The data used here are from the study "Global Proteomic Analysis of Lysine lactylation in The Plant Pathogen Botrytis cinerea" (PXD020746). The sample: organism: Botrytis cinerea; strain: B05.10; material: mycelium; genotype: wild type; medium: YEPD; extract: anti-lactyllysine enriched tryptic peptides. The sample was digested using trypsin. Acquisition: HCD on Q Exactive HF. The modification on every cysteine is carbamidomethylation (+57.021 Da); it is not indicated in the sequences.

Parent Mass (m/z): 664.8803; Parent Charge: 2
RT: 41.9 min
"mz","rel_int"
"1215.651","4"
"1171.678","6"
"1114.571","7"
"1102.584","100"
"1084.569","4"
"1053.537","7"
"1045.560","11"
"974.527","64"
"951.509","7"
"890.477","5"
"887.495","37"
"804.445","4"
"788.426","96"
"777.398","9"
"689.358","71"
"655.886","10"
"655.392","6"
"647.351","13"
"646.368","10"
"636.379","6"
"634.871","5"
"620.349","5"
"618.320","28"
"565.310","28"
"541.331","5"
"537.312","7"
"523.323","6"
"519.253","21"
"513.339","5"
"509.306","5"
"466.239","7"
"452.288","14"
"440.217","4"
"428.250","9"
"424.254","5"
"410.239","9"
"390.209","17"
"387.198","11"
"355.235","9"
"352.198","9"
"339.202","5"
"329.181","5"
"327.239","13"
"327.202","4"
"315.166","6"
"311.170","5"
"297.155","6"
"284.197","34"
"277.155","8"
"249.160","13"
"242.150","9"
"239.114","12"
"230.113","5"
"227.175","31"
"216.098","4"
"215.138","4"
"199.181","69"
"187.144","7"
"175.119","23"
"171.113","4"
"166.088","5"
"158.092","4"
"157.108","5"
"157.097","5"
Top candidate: LLGASVVAVEAGSR
Conf.: 0.99
PTMs: none | Chemical formula: C57H101N17O19 | Calculated monoisotopic mass: 1327.7460 Da | Cleavages seen: 10 of 13 | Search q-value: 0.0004 | Measured neutral mass: 1327.746 Da | Residues whose order the peaks leave open: A11-S13
Interpreted peaks: y1 = 175.12; y4 = 390.21; y5 = 519.25; y6 = 618.32; y7 = 689.36; y8 = 788.43; y9 = 887.50; y10 = 974.53; y11 = 1045.56; y12 = 1102.58; b2 = 227.18; b3 = 284.20; b4 = 355.24; b6 = 541.33; y1-H2O = 157.11; y1-NH3 = 158.09; y12-H2O = 1084.57; b5-H2O = 424.25; b6-H2O = 523.32; a2 = 199.18; a4 = 327.24; a6 = 513.34; int. LG = 171.11; int. GAS = 216.10; int. LGA = 242.15; int. GASV = 315.17; int. LGAS = 329.18